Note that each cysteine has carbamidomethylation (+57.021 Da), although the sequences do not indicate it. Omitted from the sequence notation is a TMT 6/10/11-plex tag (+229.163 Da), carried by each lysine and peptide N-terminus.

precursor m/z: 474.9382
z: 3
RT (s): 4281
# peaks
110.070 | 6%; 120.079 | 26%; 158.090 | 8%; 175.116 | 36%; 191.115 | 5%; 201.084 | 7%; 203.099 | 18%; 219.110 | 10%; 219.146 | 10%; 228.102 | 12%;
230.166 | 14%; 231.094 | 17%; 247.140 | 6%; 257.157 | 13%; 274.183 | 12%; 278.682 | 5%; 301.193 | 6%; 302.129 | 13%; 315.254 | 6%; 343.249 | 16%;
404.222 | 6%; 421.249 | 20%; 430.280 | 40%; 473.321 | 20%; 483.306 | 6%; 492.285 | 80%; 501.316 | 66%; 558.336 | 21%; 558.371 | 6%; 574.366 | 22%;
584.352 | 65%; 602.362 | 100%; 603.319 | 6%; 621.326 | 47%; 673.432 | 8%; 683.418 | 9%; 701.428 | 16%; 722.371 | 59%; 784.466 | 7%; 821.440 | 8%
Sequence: LSATVTEAFVR (99%)
Elemental formula: C61[13C]4H108N15[15N]O19; Theoretical neutral mass: 1421.8081 Da; Cleavages seen: 10 of 10; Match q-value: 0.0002; Organism: Mus musculus; Observed mass: 1421.793 Da; Residues whose order the peaks leave open: none
Fragment annotation:
b4	602.362
y4	492.285
b3	501.316
b4-H2O	584.352
y6	722.371
y5	621.326
b2	430.280
y1	175.116
immonium F	120.079
a4	574.366
y3	421.249
a3	473.321
internal TE-CO	203.099
internal TE	231.094
b5	701.428
b1	343.249
intact tag	230.166
internal TEA	302.129
y2-NH3	257.157
y2	274.183
internal AF	219.110
internal FV-CO	219.146
b5-H2O	683.418
a5	673.432
y7	821.440
y1-NH3	158.090
internal EA	201.084
b6-H2O	784.466
y5-H2O	603.319
b3-H2O	483.306
y3-NH3	404.222
a1	315.254
internal FV	247.140
internal AF-CO	191.115

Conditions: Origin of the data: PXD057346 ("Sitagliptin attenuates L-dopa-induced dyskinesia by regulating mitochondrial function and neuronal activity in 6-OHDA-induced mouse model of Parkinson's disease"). Sample from Mus musculus. Conditions of this sample: run type: fraction series; material: striatum; mixed conditions: vehicle + L-dopa and sitagliptin + L-dopa; fraction: fraction 09. The digesting enzyme was trypsin. Acquisition details: instrument Orbitrap Exploris 240, fragmentation HCD.